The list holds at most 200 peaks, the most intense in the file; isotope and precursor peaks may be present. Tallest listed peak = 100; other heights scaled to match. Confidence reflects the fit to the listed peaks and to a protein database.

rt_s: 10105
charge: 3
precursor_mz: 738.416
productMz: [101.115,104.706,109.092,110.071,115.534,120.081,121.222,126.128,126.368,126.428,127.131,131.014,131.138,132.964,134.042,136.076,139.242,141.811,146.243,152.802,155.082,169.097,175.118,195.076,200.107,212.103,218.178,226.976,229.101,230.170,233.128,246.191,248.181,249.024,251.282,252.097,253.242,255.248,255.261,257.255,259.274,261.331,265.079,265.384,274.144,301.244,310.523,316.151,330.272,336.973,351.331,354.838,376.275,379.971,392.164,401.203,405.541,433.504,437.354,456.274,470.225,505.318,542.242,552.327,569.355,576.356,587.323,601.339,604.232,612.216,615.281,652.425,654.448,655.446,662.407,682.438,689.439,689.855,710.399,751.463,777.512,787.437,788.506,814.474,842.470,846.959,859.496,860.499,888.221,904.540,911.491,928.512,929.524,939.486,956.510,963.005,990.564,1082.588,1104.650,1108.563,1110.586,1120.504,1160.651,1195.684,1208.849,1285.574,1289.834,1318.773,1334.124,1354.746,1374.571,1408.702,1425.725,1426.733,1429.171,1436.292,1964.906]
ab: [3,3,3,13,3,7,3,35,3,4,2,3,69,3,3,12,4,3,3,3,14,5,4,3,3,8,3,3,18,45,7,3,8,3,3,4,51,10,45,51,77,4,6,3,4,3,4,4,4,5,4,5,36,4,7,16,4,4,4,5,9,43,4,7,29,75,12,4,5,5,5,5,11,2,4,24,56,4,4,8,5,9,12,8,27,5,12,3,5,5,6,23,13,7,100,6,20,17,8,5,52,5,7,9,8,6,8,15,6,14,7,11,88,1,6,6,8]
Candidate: RWLLLC[Carbamidomethyl]NPGLSDVIAEK[TMT6plex]
How sure: firm, 99%
Molecular formula: C97[13C]4H166N25[15N]O27S; Matched intensity: 55%; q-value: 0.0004; Source protein: Alpha-1,4 glucan phosphorylase (MGAL_10B047227, A0A8B6CW94); Residues the ladder does not order: R1-L3, P8-G9, S11-D12
What each peak is: 376.28: y1, 505.32: y2, 576.36: y3, 689.44: y4, 788.51: y5, 990.56: y7, 552.33: y8²⁺, 456.27: b3, 569.36: b4, 682.44: b5, 842.47: b6, 956.51: b7, 1110.59: b9, 1425.73: b12, 1354.75: y11-NH3, 939.49: b7-NH3, 1408.70: b12-NH3, 654.45: a5, 814.47: a6, 928.51: a7, 1082.59: a9, 155.08: internal PG, 212.10: internal NP, 316.15: internal LSD, 470.23: internal PGLSD, 230.17: cleaved tag, 126.13: tag reporter, 127.13: tag reporter, 131.14: tag reporter, 655.45: a5 M+1, 1426.73: b12 M+1

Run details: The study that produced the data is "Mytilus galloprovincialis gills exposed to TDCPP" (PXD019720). The sample under study is from Mytilus galloprovincialis. Sample details: run type: fraction series; material: gills; mixed conditions: control, solvent control (acetone) and TDCPP 10 µg/L at 7 and 28 days; extract: high pH reversed-phase peptide fraction; fraction: fraction 6. The proteins had been digested by trypsin. Run on LTQ Orbitrap Elite.